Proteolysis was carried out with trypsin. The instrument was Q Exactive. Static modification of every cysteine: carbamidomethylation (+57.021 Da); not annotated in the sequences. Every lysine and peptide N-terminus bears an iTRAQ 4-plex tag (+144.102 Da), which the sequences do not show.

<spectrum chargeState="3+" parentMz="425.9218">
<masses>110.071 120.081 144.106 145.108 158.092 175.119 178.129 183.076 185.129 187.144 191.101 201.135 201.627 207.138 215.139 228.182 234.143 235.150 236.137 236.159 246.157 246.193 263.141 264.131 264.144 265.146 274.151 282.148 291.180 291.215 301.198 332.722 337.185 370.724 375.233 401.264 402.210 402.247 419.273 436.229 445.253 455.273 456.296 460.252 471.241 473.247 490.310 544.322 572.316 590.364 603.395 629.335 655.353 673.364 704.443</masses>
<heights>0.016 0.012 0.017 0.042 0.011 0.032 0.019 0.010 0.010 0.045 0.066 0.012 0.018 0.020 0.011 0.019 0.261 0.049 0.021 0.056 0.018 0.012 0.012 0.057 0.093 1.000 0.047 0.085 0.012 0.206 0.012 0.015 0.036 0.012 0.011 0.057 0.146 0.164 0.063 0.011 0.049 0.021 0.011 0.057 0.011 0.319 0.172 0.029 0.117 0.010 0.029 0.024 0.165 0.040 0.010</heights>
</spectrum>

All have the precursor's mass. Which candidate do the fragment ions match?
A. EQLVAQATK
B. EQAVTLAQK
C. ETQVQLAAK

Candidate B. The b and y ion matches total 3 for A, 10 for B and 2 for C.

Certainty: 0.99
Assigned peaks: 145.108 -> whole tag, 185.129 -> internal-LA, 187.144 -> internal-TL-CO, 201.627 -> y2-NH3++, 215.139 -> internal-TL, 246.157 -> a1, 274.151 -> b1, 291.215 -> y1, 401.264 -> y2-H2O, 402.210 -> b2, 402.247 -> y2-NH3, 419.273 -> y2, 445.253 -> a3, 473.247 -> b3, 490.310 -> y3, 544.322 -> a4, 572.316 -> b4, 603.395 -> y4, 655.353 -> b5-H2O, 673.364 -> b5, 704.443 -> y5